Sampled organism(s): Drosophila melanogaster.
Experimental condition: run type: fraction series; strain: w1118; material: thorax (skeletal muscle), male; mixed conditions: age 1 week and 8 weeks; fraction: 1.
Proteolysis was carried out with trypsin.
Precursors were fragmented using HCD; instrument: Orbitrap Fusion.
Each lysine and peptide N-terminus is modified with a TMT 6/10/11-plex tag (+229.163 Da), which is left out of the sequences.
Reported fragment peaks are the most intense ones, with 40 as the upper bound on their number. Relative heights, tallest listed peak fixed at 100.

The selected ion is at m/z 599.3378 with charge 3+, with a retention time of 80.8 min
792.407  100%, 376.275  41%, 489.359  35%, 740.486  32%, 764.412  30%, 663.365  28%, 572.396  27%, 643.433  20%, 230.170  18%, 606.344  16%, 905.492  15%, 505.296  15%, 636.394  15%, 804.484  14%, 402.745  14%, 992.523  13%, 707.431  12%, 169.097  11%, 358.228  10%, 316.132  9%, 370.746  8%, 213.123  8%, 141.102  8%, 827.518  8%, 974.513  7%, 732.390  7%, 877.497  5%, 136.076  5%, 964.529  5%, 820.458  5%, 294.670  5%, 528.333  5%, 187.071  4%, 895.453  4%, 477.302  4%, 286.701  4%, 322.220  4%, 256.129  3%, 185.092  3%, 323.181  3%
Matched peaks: b6 (792.407); y1 (376.275); y2 (489.359); y5-CH4SO (740.486); a6 (764.412); b5 (663.365); y3-CH4SO (572.396); y4-CH4SO (643.433); tag ion (230.170); b4 (606.344); b7 (905.492); b3 (505.296); y3 (636.394); y5 (804.484); y5²⁺ (402.745); b8 (992.523); y4 (707.431); int(PA) (169.097); b2 (358.228); int(PAM(+15.99)) (316.132); y5-CH4SO²⁺ (370.746); int(PA-CO) (141.102); y6-CH4SO (827.518); b8-H2O (974.513); a7 (877.497); a8 (964.529); int(GE) (187.071); a3 (477.302); int(SPA) (256.129); int(SP) (185.092)
Peptide candidates:
#1 GAFTGEISPAM(+15.99)LK (prob. 99%)
Modified residues: oxidation on M11; Formula: C75[13C]8H136N16[15N]2O23S; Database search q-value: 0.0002; Protein: Triosephosphate isomerase (Tpi, P29613); Residues the ladder does not order: G1-A2